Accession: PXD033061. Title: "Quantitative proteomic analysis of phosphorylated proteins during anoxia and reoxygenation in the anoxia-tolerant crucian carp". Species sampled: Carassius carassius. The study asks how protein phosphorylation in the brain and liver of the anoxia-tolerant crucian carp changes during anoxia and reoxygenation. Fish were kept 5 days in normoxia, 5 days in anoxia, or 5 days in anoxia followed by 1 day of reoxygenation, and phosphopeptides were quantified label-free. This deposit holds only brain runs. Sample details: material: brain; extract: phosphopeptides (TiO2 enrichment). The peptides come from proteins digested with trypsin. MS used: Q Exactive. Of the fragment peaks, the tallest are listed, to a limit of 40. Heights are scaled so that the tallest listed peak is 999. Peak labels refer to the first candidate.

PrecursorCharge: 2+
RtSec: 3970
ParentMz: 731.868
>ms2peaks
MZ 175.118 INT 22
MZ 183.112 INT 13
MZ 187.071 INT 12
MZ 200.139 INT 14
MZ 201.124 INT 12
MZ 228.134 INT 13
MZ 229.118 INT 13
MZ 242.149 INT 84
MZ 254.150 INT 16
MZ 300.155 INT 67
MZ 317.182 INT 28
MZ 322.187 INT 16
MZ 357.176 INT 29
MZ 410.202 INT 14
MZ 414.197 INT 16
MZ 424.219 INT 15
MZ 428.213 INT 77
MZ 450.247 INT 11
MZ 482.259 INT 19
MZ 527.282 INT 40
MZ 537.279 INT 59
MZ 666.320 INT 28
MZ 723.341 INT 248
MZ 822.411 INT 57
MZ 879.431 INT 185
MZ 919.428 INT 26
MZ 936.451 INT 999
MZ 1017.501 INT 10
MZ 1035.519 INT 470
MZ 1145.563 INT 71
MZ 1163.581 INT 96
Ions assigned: [(936.451, "y9"), (1035.519, "y10"), (723.341, "y6"), (879.431, "y8"), (1163.581, "y11"), (242.149, "internal IQ"), (428.213, "b4"), (1145.563, "y11-H2O"), (300.155, "b3"), (537.279, "y4"), (822.411, "y7"), (527.282, "b5"), (357.176, "internal DIQ"), (666.320, "y5"), (919.428, "y9-NH3"), (175.118, "y1"), (322.187, "y2"), (200.139, "internal QV-CO"), (410.202, "b4-H2O"), (228.134, "internal QV"), (229.118, "internal DI"), (187.071, "b2"), (201.124, "internal DI-CO"), (450.247, "y3"), (1017.501, "y10-H2O")]
Match: ADIQVGGVGESQFR
Estimated confidence: 0.99
Chemical formula: C62H99N19O22
Calculated monoisotopic mass: 1461.7212 Da
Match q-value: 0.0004